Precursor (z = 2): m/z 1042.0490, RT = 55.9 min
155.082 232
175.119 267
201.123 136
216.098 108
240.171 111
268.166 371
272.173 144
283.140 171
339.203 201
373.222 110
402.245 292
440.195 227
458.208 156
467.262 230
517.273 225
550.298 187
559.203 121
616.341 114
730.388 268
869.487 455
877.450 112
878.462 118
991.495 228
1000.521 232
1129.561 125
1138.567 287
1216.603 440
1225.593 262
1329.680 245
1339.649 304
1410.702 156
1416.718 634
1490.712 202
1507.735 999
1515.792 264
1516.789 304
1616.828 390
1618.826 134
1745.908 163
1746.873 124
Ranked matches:
* PGIAQTVSLSEMPAQSLTPR 99%
Modifications: none | Molecular formula: C89H151N25O30S | Precursor error: +2.6 ppm | Matched intensity: 53% | Bonds covered: 14 of 19 | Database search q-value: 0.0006 | Measured neutral mass: 2082.083 Da
Fragment matches: b2 155.082; y1 175.119; internal-TV 201.123; internal-QS 216.098; a3 240.171; b3 268.166; y2 272.173; b4 339.203; y3 373.222; b5 467.262; b6-H2O 550.298; y8 869.487; y9 1000.521; y10 1129.561; y11 1216.603; y12 1329.680; y13 1416.718; y14 1515.792; y14 13C 1516.789; y15 1616.828

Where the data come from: Digestion: trypsin. The experiment used HCD for fragmentation.